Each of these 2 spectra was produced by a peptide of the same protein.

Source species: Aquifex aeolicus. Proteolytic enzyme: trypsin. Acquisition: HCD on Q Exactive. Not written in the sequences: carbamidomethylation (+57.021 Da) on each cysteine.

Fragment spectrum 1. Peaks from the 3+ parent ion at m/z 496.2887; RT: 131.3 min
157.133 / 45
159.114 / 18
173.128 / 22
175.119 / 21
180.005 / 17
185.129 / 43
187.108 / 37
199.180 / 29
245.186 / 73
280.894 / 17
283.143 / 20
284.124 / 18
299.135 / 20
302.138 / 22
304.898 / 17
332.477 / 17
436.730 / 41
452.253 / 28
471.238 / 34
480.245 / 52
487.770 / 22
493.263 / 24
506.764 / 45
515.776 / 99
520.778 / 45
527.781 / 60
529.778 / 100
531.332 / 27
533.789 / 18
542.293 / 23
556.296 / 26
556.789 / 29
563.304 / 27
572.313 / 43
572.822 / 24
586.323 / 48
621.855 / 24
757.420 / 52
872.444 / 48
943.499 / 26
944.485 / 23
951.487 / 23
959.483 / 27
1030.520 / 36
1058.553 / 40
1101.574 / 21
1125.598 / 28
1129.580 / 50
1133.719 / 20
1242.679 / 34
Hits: {"RTKEEIDSVLALL": "99%"}
Assigned peaks: [(245.186, "y2"), (284.124, "internal-DSV-H2O"), (302.138, "internal-DSV"), (436.730, "b7^2"), (471.238, "b8-H2O^2"), (480.245, "b8^2"), (520.778, "b9-H2O^2"), (529.778, "b9^2"), (586.323, "b10^2"), (757.420, "b6"), (872.444, "b7"), (959.483, "b8"), (1058.553, "b9"), (1242.679, "b11")]

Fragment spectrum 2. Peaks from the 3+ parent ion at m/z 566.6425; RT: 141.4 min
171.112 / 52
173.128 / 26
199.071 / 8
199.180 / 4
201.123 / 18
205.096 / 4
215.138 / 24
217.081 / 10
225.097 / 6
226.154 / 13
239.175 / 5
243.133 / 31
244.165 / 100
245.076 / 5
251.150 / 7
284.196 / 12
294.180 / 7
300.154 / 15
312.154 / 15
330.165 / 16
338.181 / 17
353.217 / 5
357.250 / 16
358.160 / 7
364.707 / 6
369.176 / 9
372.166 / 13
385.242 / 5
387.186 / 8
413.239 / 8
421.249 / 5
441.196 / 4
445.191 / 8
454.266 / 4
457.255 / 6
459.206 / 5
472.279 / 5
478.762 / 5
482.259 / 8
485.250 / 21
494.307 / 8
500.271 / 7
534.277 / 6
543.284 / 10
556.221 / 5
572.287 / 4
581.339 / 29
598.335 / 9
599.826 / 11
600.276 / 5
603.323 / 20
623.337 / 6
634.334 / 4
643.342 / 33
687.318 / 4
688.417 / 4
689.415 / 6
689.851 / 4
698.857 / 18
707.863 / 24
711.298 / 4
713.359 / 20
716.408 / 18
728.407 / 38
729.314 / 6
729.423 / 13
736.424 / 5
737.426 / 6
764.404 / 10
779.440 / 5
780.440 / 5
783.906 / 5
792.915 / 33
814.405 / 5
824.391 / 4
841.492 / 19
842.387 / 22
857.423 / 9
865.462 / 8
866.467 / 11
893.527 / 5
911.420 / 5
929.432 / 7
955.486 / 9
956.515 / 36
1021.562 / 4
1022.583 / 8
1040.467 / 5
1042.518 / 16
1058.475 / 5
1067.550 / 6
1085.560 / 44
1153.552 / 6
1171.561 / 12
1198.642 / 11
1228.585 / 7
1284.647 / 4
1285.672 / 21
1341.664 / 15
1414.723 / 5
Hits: {"LGLESLEDLFSHIPK": "99%"}
Assigned peaks: [(171.112, "b2"), (173.128, "internal-SL-CO"), (199.071, "internal-ES-H2O"), (201.123, "internal-SL"), (215.138, "internal-LE-CO"), (217.081, "internal-ES"), (225.097, "internal-SH"), (226.154, "y2-H2O"), (243.133, "internal-LE"), (244.165, "y2"), (245.076, "internal-ED"), (251.150, "internal-HI"), (284.196, "b3"), (300.154, "internal-GLE"), (312.154, "internal-LES-H2O"), (330.165, "internal-LES"), (338.181, "internal-SHI"), (357.250, "y3"), (358.160, "internal-LED"), (364.707, "y6^2"), (372.166, "internal-FSH"), (385.242, "a4"), (387.186, "internal-GLES"), (413.239, "b4"), (421.249, "y7^2"), (445.191, "internal-SLED"), (459.206, "internal-ESLE"), (472.279, "a5"), (478.762, "y8^2"), (482.259, "b5-H2O"), (485.250, "internal-LFSH"), (494.307, "y4"), (500.271, "b5"), (534.277, "y9-H2O^2"), (543.284, "y9^2"), (581.339, "y5"), (599.826, "y10^2"), (634.334, "y11-H2O^2"), (643.342, "y11^2"), (698.857, "y12-H2O^2"), (707.863, "y12^2"), (728.407, "y6"), (764.404, "y13^2"), (783.906, "y14-H2O^2"), (792.915, "y14^2"), (841.492, "y7"), (857.423, "b8"), (956.515, "y8"), (1067.550, "y9-H2O"), (1085.560, "y9"), (1198.642, "y10"), (1285.672, "y11"), (1341.664, "b12"), (1414.723, "y12")]

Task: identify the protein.
Probable glycine dehydrogenase (decarboxylating) subunit 1 (gcvPA, O67193).

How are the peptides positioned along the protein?
LGLESLEDLFSHIPK (18-32), RTKEEIDSVLALL (427-439).

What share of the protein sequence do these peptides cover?
Covered residues: 28/439 (6%).